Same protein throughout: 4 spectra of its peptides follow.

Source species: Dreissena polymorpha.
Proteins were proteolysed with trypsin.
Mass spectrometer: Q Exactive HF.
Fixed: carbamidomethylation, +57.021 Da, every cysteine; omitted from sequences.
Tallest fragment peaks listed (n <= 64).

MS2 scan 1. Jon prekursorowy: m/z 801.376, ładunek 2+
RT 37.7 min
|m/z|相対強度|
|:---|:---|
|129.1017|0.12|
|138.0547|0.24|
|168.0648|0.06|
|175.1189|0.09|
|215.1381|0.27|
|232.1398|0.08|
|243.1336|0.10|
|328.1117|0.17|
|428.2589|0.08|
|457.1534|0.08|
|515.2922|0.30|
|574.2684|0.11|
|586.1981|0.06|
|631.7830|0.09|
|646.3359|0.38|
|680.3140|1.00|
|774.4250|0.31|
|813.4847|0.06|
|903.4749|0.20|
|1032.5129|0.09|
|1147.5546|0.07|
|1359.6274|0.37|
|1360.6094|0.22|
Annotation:
| m/z | ion |
|---|---|
| 175.1189 | y1 |
| 215.1381 | a2 |
| 232.1398 | y2 |
| 243.1336 | b2 |
| 328.1117 | internal-PDD |
| 428.2589 | y4 |
| 457.1534 | internal-EPDD |
| 515.2922 | y5 |
| 574.2684 | y10²⁺ |
| 586.1981 | internal-PDDEE |
| 631.7830 | y11²⁺ |
| 646.3359 | y6 |
| 680.3140 | y12²⁺ |
| 774.4250 | y7 |
| 903.4749 | y8 |
| 1032.5129 | y9 |
| 1147.5546 | y10 |
| 1359.6274 | y12 |
Match: LEPDDEEKMSPVGR
Reliability: confident, 99%
Close rivals: nothing close

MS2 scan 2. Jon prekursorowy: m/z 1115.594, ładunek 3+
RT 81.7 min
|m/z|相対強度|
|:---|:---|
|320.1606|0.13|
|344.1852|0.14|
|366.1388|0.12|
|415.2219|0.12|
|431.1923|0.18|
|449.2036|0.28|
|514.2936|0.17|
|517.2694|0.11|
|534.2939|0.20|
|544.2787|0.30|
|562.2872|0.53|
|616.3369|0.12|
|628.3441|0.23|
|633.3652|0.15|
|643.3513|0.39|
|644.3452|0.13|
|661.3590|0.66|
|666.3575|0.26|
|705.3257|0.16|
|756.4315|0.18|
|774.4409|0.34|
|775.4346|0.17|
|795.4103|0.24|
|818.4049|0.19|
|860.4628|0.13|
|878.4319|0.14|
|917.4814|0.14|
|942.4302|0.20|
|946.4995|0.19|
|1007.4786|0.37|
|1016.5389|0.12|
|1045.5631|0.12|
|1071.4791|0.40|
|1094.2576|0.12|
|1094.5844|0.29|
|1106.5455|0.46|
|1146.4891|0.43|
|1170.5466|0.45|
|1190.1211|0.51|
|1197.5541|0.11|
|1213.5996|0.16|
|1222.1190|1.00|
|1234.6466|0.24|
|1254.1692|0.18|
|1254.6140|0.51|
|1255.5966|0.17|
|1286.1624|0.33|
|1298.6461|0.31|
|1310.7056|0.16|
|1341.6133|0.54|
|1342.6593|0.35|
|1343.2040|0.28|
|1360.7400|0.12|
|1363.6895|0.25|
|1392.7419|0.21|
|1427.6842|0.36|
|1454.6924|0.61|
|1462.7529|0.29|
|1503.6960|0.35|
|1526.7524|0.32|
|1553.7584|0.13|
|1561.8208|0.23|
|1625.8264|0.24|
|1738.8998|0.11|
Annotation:
| m/z | ion |
|---|---|
| 320.1606 | b3 |
| 415.2219 | internal-ATEL |
| 431.1923 | b4-H2O |
| 449.2036 | b4 |
| 534.2939 | a5 |
| 544.2787 | b5-H2O |
| 562.2872 | b5 |
| 633.3652 | a6 |
| 643.3513 | b6-H2O |
| 661.3590 | b6 |
| 666.3575 | y6 |
| 756.4315 | b7-H2O |
| 774.4409 | b7 |
| 860.4628 | b16²⁺ |
| 878.4319 | y8-CH4SO |
| 942.4302 | y8 |
| 1007.4786 | y9-CH4SO |
| 1071.4791 | y9 |
| 1094.2576 | prec-CH4SO³⁺ |
| 1094.5844 | prec-CH4SO³⁺ isotope |
| 1106.5455 | y10-CH4SO |
| 1170.5466 | y10 |
| 1190.1211 | y22-CH4SO²⁺ |
| 1213.5996 | y22-NH3²⁺ |
| 1222.1190 | y22²⁺ |
| 1234.6466 | y11-CH4SO |
| 1254.1692 | y23-CH4SO²⁺ |
| 1286.1624 | y23²⁺ |
| 1298.6461 | y11 |
| 1363.6895 | y12-CH4SO |
| 1427.6842 | y12 |
| 1462.7529 | y13-CH4SO |
| 1526.7524 | y13 |
| 1561.8208 | y14-CH4SO |
| 1625.8264 | y14 |
| 1738.8998 | y15 |
Match: FATELVLKPYTGASQIVVEKVEM(+15.99)EGSSFIR
Reliability: probable, 90%
Close rivals: nothing close

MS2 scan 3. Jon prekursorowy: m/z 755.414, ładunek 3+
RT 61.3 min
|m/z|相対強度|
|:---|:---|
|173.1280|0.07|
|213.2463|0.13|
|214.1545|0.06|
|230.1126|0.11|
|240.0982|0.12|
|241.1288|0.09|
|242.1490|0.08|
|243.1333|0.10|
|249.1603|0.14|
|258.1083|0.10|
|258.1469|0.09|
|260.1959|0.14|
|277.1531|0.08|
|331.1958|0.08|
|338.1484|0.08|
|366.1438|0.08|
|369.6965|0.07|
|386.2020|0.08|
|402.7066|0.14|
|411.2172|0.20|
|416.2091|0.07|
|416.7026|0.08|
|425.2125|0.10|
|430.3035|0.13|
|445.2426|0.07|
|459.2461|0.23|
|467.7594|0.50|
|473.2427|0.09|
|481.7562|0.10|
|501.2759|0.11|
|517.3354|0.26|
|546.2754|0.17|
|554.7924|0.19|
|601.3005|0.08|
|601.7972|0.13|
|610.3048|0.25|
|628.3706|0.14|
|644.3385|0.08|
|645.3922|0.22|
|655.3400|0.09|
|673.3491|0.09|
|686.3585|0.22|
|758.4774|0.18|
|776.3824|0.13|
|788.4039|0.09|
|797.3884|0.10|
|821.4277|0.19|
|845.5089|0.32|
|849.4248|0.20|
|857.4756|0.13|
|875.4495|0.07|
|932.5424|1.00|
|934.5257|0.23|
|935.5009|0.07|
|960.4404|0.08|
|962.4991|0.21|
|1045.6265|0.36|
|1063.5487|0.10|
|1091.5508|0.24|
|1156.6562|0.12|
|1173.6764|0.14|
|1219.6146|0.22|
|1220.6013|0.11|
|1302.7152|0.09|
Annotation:
| m/z | ion |
|---|---|
| 214.1545 | internal-QI-CO |
| 230.1126 | internal-EQ-CO |
| 240.0982 | internal-EQ-H2O |
| 241.1288 | b2-NH3 |
| 242.1490 | internal-QI |
| 243.1333 | internal-LE |
| 249.1603 | internal-YL-CO |
| 258.1083 | internal-EQ |
| 258.1469 | internal-SGI |
| 260.1959 | y2 |
| 277.1531 | internal-YL |
| 386.2020 | internal-IQSG |
| 416.2091 | b7-H2O²⁺ |
| 416.7026 | b7-NH3²⁺ |
| 425.2125 | b7²⁺ |
| 430.3035 | y4 |
| 473.2427 | b8-NH3²⁺ |
| 481.7562 | b8²⁺ |
| 501.2759 | b4 |
| 517.3354 | y5 |
| 546.2754 | b9²⁺ |
| 601.3005 | b10-H2O²⁺ |
| 601.7972 | b10-NH3²⁺ |
| 610.3048 | b10²⁺ |
| 628.3706 | y6-NH3 |
| 645.3922 | y6 |
| 686.3585 | b6 |
| 758.4774 | y7 |
| 821.4277 | a7 |
| 845.5089 | y8 |
| 849.4248 | b7 |
| 932.5424 | y9 |
| 962.4991 | b8 |
| 1045.6265 | y10 |
| 1063.5487 | a9 |
| 1091.5508 | b9 |
| 1156.6562 | y11-NH3 |
| 1173.6764 | y11 |
| 1219.6146 | b10 |
| 1302.7152 | y12 |
Match: TRKDGQYLEQISSIQSGIIK
Reliability: confident, 99%
Close rivals: nothing close

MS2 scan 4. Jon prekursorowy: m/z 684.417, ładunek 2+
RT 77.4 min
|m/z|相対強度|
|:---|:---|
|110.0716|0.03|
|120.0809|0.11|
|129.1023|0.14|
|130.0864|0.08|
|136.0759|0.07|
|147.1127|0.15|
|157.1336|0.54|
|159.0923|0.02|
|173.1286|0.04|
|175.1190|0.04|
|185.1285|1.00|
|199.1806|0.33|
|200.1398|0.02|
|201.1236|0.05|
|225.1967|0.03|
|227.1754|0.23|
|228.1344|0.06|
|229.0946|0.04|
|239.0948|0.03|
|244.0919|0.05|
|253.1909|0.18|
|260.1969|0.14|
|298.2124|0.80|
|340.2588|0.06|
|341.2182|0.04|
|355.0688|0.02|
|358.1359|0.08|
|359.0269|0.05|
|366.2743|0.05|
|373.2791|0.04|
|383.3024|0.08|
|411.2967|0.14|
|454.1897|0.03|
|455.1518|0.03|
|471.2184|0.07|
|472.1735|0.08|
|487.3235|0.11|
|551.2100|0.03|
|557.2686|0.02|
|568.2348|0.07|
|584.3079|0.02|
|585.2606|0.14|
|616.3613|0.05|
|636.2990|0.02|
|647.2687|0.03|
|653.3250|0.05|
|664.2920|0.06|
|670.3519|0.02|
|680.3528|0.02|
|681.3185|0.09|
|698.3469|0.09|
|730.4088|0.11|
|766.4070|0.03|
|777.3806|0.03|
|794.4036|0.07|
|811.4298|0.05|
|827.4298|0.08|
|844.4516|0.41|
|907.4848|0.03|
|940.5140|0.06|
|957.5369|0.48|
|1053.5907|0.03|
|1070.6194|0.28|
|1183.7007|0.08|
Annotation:
| m/z | ion |
|---|---|
| 129.1023 | y1-H2O |
| 130.0864 | y1-NH3 |
| 147.1127 | y1 |
| 157.1336 | a2 |
| 185.1285 | b2 |
| 199.1806 | internal-LL-CO |
| 200.1398 | internal-LN-CO |
| 227.1754 | internal-LL |
| 228.1344 | internal-LN |
| 229.0946 | internal-NN |
| 244.0919 | internal-NE |
| 260.1969 | y2 |
| 298.2124 | b3 |
| 340.2588 | internal-LLL |
| 341.2182 | internal-LLN |
| 358.1359 | internal-NNE |
| 373.2791 | y3 |
| 383.3024 | a4 |
| 411.2967 | b4 |
| 471.2184 | internal-LNNE |
| 487.3235 | y4 |
| 616.3613 | y5 |
| 730.4088 | y6 |
| 827.4298 | y7-NH3 |
| 844.4516 | y7 |
| 940.5140 | y8-NH3 |
| 957.5369 | y8 |
| 1053.5907 | y9-NH3 |
| 1070.6194 | y9 |
| 1183.7007 | y10 |
Match: ALLLLNNENILK
Reliability: confident, 99%
Close rivals: nothing close

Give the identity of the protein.
Uncharacterized protein (DPMN_187041, A0A9D4I8P9).

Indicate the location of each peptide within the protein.
TRKDGQYLEQISSIQSGIIK (405-424), FATELVLKPYTGASQIVVEKVEMEGSSFIR (433-462), LEPDDEEKMSPVGR (504-517), ALLLLNNENILK (580-591).

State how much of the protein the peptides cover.
They cover 76 of 896 residues (8%).